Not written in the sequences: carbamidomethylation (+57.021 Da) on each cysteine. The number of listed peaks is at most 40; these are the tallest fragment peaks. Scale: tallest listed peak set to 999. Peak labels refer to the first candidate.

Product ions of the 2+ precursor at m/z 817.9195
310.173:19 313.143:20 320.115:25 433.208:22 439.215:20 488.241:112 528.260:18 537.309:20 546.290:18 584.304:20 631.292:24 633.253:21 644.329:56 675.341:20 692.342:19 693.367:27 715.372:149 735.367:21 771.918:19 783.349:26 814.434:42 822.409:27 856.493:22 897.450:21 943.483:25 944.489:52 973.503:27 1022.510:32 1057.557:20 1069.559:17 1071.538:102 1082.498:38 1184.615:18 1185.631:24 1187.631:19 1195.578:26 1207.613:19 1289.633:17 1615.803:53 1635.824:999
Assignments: [(488.241, "y(4)"), (644.329, "y(6)"), (715.372, "y(7)"), (814.434, "y(8)"), (943.483, "y(9)"), (1071.538, "y(10)"), (1184.615, "y(11)"), (584.304, "y(11)-NH3++"), (433.208, "b(4)-H2O"), (546.290, "b(5)-H2O")]
Possible identities:
* YSSILQEVAGVPSER | 99%
Modified residues: none | Explained intensity: 25% | Measured neutral mass: 1633.824 Da | Residues the ladder does not order: Y1-I4, G10-V11, P12-R15

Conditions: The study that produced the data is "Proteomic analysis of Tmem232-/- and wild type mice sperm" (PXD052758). The sample was obtained from Mus musculus. Experimental condition: material: sperm from caudal epididymis; time: 8 weeks old; multiplexed genotypes: Tmem232 knockout and wild type. Digestion enzyme: trypsin. Measurements were performed with timsTOF Pro as the instrument. Multiply charged fragments may be listed at their singly charged m/z, since the data were charge-deconvoluted.